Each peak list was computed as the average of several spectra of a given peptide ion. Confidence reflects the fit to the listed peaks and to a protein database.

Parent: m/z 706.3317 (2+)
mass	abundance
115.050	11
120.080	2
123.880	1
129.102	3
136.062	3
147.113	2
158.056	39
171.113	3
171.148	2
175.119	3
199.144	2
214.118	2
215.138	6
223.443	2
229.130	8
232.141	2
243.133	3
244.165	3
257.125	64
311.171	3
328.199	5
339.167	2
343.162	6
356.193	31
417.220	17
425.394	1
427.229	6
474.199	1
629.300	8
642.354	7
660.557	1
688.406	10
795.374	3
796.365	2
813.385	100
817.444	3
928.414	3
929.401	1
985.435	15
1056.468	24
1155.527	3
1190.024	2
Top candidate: (carb)-NVVAGDPSPDGQGR
Reliability: almost certain
Alternatives: nothing close
Modifications: carbamylation on the N-terminus; Elemental formula: C56H90N20O23; Calculated mass: 1410.6488 Da; Share of listed intensity explained: 83%; Protein: Proline--tRNA ligase (proS, P16659); Residues: 389-402; Taxon: Escherichia coli; Order not shown by the fragments: P7-S8, P9-D10, G11-Q12
Ions assigned: 175.119 -> y1; 232.141 -> y2; 417.220 -> y4; 629.300 -> y6; 813.385 -> y8; 928.414 -> y9; 985.435 -> y10; 1056.468 -> y11; 158.056 -> b1; 257.125 -> b2; 356.193 -> b3; 427.229 -> b4; 795.374 -> y8-H2O; 796.365 -> y8-NH3; 339.167 -> b3-NH3; 229.130 -> a2; 328.199 -> a3; 171.113 -> internal VA; 171.148 -> internal VV-CO; 199.144 -> internal VV; 343.162 -> internal VAGD

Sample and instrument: The material is from Escherichia coli. Ion dissociation was performed by HCD.